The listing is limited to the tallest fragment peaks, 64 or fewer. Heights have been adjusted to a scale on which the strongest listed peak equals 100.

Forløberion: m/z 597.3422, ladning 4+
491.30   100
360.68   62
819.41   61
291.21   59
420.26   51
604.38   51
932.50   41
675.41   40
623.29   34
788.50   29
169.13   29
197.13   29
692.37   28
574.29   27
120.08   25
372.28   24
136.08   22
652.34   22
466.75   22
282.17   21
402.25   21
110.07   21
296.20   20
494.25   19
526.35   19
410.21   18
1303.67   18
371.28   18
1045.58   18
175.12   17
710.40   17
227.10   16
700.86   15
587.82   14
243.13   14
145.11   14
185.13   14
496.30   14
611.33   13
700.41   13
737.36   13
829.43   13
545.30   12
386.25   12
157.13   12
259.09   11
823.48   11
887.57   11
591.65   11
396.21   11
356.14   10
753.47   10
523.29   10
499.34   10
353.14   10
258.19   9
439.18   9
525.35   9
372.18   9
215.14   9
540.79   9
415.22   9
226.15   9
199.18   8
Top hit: (itraq4)-HPDEPVLLEEPVVLALAEK(itraq4)
P(correct): 0.99
Mods: an iTRAQ 4-plex tag on the N-terminus and an iTRAQ 4-plex tag on K19
Elemental formula: C104[13C]6H180N24[15N]2O32
Monoisotopic mass: 2385.3399 Da
Matched intensity: 70%
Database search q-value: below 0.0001
From protein: Aldo-keto reductase family 1 member A1 (Akr1a1, Q9JII6)
Residues whose order the peaks leave open: P2-D3
Assigned peaks:
291.21: y1
420.26: y2
491.30: y3
604.38: y4
675.41: y5
788.50: y6
887.57: y7
282.17: b1
494.25: b3
623.29: b4
360.68: b5^2+
819.41: b6
410.21: b6^2+
932.50: b7
466.75: b7^2+
1045.58: b8
523.29: b8^2+
587.82: b9^2+
1303.67: b10
652.34: b10^2+
700.86: b11^2+
402.25: y2-H2O
157.13: int LA-CO
169.13: int PV-CO
185.13: int LA
197.13: int PV
215.14: int LE-CO
227.10: int EP
243.13: int LE
259.09: int EE
296.20: int PVV
356.14: int EEP
372.18: int LEE
439.18: int PDEP
110.07: immonium H
145.11: cleaved tag

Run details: The sample analysed here came from Mus musculus. Digestion: trypsin. Instrument | Q Exactive.